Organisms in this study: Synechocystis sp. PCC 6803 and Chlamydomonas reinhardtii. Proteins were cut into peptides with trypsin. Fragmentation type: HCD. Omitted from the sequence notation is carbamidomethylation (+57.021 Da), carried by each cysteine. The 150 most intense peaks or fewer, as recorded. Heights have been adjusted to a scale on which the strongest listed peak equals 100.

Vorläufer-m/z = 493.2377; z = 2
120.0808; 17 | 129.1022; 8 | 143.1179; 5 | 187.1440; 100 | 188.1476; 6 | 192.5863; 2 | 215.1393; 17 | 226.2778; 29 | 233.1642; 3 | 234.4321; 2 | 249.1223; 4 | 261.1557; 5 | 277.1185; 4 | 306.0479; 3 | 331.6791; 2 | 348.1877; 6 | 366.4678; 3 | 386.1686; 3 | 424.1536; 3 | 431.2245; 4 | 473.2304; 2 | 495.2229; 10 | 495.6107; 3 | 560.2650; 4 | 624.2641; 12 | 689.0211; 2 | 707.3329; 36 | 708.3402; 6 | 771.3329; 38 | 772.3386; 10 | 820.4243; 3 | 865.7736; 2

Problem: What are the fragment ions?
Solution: y2 at 261.1557, y3 at 348.1877, y4 at 495.2229, y5 at 624.2641, y6 at 771.3329, y6²⁺ at 386.1686, b2 at 215.1393, y1-H2O at 129.1022, y4-CH4SO at 431.2245, y5-CH4SO at 560.2650, y6-CH4SO at 707.3329, y7-CH4SO at 820.4243, a2 at 187.1440, internal FE-CO at 249.1223, internal FE at 277.1185, internal FEM[Oxidation] at 424.1536, immonium F at 120.0808, a2 M+1 at 188.1476, y6-CH4SO M+1 at 708.3402, y6 M+1 at 772.3386

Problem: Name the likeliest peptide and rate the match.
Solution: TLFEM[Oxidation]SNK (confidence 99%)

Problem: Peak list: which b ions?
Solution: b2.

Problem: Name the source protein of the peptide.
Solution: Light-independent protochlorophyllide reductase iron-sulfur ATP-binding protein (chlL, Q00469, Chlamydomonas reinhardtii), residues 218 to 225.

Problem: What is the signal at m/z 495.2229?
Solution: The peak at m/z 495.2229 is the ion y4, which here means the last 4 residues (MSNK), charge 1+.

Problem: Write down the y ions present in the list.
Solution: y2, y3, y4, y5 and y6.